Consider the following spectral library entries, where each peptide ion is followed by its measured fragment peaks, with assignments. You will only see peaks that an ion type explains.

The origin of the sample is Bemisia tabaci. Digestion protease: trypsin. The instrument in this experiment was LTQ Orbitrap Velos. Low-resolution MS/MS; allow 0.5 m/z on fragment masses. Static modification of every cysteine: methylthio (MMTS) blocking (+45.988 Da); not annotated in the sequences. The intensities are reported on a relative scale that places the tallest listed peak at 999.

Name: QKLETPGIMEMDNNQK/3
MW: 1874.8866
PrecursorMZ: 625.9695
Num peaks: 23
434.6 402 b8^2
499.6 505 b9^2
503.4 253 y4
505.3 859 y8^2
555.5 488 b10-18^2
564.4 998 b10^2
583.3 199 b5-17 or y15^3
600.3 227 b5
618.2 869 y5
619.3 260 y5+i
639.0 412 y11^2
687.5 224 b12^2
689.4 326 y12^2
749.3 999 y6
750.3 285 y6+i
801.5 186 b14^2 or y14-18^2
865.5 243 b15^2 or y15-18^2
867.4 430 b8
868.5 193 b8+i
878.2 837 y7
879.3 292 y7+i
1009.3 424 y8
1010.3 217 y8+i
Certainty: 0.99

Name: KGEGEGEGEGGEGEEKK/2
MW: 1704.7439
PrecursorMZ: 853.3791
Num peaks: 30
590.3 124 y5
687.2 148 b7
696.5 51 y14^2
760.7 51 y15^2
776.4 44 y7
780.5 131 b16^2 or y16-18^2
789.5 999 y16^2
833.3 235 y8
834.3 93 y8+i
844.5 688 p-18^2
873.3 170 b9
874.3 40 b9+i
1019.3 239 y10
1020.3 73 y10+i
1098.2 40 b12-18
1116.2 149 b12
1117.3 91 b12+i
1148.5 43 y11
1205.3 162 y12
1206.3 64 y12+i
1302.3 196 b14
1303.3 84 b14+i
1391.4 93 y14
1392.4 51 y14+i
1413.5 41 b15-18
1431.3 271 b15
1432.3 151 b15+i
1559.4 122 b16
1560.4 128 y16-17
1577.5 61 y16
Certainty: 0.99